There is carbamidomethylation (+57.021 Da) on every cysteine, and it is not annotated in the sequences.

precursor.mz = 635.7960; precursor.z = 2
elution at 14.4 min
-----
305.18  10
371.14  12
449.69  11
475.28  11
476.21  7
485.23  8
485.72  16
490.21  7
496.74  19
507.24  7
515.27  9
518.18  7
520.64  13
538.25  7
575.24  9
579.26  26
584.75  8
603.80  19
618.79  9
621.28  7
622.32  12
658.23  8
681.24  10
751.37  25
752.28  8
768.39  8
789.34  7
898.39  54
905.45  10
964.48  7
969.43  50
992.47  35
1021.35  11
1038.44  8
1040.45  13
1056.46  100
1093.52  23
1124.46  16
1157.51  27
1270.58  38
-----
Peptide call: ITSAM(+15.99)EM(+15.99)VAASK
ID confidence: 0.99
Alternative assignments: nothing close
PTMs: oxidation on M5 and oxidation on M7 | Molecular formula: C51H91N13O20S2 | Monoisotopic mass: 1269.5945 Da | Explained intensity: 57% | Bond coverage: 8 of 11 | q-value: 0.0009 | Residues whose order the peaks leave open: V8-A9, A10-K12
Identified fragments: y3+ (305.18) | y5+ (475.28) | y9-H2O++ (476.21) | y9++ (485.23) | y11++ (579.26) | precursor-CH4SO++ (603.80) | y6+ (622.32) | y7+ (751.37) | y8+ (898.39) | y9+ (969.43) | y10-CH4SO+ (992.47) | y10-H2O+ (1038.44) | y10+ (1056.46) | y11+ (1157.51)

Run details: The enzyme used for digestion was trypsin. Note that the instrument was timsTOF Pro.